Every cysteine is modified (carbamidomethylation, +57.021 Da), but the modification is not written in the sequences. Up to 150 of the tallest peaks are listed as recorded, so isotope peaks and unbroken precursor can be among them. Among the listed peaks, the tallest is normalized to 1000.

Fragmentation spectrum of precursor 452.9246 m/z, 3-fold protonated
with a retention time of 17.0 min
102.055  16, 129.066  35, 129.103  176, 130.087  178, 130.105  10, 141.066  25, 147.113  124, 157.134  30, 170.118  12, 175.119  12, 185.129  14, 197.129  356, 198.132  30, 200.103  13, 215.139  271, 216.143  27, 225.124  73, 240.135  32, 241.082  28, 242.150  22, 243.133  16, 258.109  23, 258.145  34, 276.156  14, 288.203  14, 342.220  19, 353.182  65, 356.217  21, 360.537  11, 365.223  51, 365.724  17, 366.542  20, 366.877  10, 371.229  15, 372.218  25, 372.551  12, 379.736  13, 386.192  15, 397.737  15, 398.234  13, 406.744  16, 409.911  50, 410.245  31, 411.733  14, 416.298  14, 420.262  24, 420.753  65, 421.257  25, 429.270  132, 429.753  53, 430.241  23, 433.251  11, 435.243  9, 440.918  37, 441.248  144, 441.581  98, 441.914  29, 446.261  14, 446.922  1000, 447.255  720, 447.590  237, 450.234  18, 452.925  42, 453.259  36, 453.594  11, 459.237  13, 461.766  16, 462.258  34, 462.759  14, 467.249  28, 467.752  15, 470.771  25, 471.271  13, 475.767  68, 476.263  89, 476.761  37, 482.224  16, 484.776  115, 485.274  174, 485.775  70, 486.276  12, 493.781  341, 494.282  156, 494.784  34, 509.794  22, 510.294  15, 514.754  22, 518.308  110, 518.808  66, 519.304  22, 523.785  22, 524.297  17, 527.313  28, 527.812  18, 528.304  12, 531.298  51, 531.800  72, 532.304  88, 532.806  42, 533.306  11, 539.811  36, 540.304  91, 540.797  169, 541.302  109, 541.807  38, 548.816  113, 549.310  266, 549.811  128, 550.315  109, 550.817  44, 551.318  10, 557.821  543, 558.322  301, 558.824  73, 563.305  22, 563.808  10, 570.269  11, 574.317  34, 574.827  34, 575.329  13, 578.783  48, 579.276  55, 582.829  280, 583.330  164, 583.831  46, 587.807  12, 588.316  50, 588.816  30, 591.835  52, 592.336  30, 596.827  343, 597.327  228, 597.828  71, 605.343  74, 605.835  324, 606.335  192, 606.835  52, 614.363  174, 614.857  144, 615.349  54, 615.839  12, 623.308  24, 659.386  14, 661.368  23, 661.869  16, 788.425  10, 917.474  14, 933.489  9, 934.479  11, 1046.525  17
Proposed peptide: ELQEVRRGIEK (0.99)
Modifications: none; Molecular formula: C57H101N19O19; Mass error: -0.1 ppm; Matched intensity: 61%; Stretches of unproven order: Q3-E4, G8-I9
Peak identities:
147.113: y1 +K
276.156: y2 +E
446.261: y4 +GI
379.736: y6^2+ +RR
429.270: y7^2+ +V
557.821: y9^2+ +QE
614.363: y10^2+ +L
409.911: y10^3+
243.133: b2 +EL
605.835: b10^2+
129.103: y1-H2O
130.087: y1-NH3
258.145: y2-H2O
371.229: y3-H2O
372.218: y3-NH3
420.262: y7-H2O^2+
420.753: y7-NH3^2+
485.274: y8-NH3^2+
548.816: y9-H2O^2+
549.310: y9-NH3^2+
225.124: b2-H2O
353.182: b3-H2O
482.224: b4-H2O
475.767: b8-H2O^2+
532.304: b9-H2O^2+
596.827: b10-H2O^2+
102.055: a1
215.139: a2
446.922: precursor-H2O^3+
452.925: precursor^3+
242.150: internal LQ
258.109: internal QE
130.105: y1-H2O iso1
216.143: a2 iso1
410.245: y10^3+ iso1
421.257: y7-NH3^2+ iso1
447.255: precursor-H2O^3+ iso1
447.590: precursor-H2O^3+ iso2
453.259: precursor^3+ iso1
453.594: precursor^3+ iso2
485.775: y8-NH3^2+ iso1
486.276: y8-NH3^2+ iso2
532.806: b9-H2O^2+ iso1
533.306: b9-H2O^2+ iso2
549.811: y9-NH3^2+ iso1
550.315: y9-NH3^2+ iso2
550.817: y9-NH3^2+ iso3
558.322: y9^2+ iso1
558.824: y9^2+ iso2
597.327: b10-H2O^2+ iso1
597.828: b10-H2O^2+ iso2
606.335: b10^2+ iso1
606.835: b10^2+ iso2
Probable second peptide in the scan: LAQEEENEKLR, charge 3, m/z 453.57; its peaks: y1 175.119, b2 185.129, y2 288.203, y3 416.298, y5 659.386, y6 788.425, y7 917.474

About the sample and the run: Recorded for this sample: run type: standard. Precursors were fragmented using HCD. Material: synthetic peptides.